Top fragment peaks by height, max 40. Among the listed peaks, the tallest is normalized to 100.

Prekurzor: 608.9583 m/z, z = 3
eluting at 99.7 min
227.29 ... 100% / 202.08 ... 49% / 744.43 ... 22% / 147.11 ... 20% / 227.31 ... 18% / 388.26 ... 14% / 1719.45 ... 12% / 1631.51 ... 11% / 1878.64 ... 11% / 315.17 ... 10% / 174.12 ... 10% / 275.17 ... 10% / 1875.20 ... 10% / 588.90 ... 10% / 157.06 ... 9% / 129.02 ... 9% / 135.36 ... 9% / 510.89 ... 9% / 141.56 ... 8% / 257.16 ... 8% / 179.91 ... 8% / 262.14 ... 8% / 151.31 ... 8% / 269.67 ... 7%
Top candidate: SNIFGMEGNMDQLLQK
Match probability: 0.90
Other candidates: none close
PTMs: none; Formula: C77H125N21O26S2; Monoisotopic mass: 1823.8546 Da; Error: -0.8 ppm; Cleavages seen: 6 of 15; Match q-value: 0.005; Neutral mass: 1823.853 Da
Ions assigned: 147.11 y1, 275.17 y2, 388.26 y3, 744.43 y6, 202.08 b2, 315.17 b3, 257.16 y2-18

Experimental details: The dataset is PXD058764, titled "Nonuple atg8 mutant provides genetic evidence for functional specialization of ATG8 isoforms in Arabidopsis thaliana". The specimen is from Arabidopsis thaliana. Recorded for this sample: strain: Col-0; material: seedlings, 7-day-old; extract: streptavidin pull-down of biotinylated proteins, on-bead trypsin digest. The protease here was trypsin. Fragmentation was carried out by HCD, with Orbitrap Exploris 480 as the instrument.